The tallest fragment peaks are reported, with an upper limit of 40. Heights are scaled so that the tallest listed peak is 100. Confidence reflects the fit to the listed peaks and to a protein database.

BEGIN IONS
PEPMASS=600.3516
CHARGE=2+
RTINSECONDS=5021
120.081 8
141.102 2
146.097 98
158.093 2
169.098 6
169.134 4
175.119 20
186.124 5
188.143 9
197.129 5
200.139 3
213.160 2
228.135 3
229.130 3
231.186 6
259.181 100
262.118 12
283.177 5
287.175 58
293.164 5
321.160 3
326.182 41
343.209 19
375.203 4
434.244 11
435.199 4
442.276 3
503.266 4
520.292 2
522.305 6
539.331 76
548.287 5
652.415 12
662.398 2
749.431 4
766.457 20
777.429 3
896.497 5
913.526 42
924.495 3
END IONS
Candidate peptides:
  [+26.0157]-IFFNIPVPAR [85%]
Modified residues: an acetaldehyde adduct on the N-terminus; Theoretical neutral mass: 1198.6863 Da; Precursor error: +2.0 ppm; Cleavages seen: 7 of 9; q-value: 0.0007; Protein: Chemotaxis protein CheW (cheW-1, F7IUZ1); Residues: 86-95
Peak identities: [(175.12, "y1"), (343.21, "y3"), (442.28, "y4"), (539.33, "y5"), (652.42, "y6"), (766.46, "y7"), (913.53, "y8"), (287.18, "b2"), (434.24, "b3"), (548.29, "b4"), (158.09, "y1-NH3"), (229.13, "y2-NH3"), (326.18, "y3-NH3"), (522.31, "y5-NH3"), (749.43, "y7-NH3"), (896.50, "y8-NH3"), (259.18, "a2"), (520.29, "a4"), (141.10, "PA-CO internal"), (169.10, "PA internal"), (169.13, "PV-CO internal"), (197.13, "PV internal"), (200.14, "NI-CO internal"), (228.14, "NI internal"), (262.12, "FN internal"), (375.20, "FNI internal"), (120.08, "Imm-F")]

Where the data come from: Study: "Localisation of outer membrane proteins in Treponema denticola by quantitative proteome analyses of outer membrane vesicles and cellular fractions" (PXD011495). Biological source: Treponema denticola ATCC 35405. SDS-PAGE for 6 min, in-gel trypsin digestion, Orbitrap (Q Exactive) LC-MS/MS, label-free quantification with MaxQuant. Recorded for this sample: strain: ATCC 35405. The digesting enzyme was trypsin. Fragment spectra were generated by HCD and measured on Q Exactive.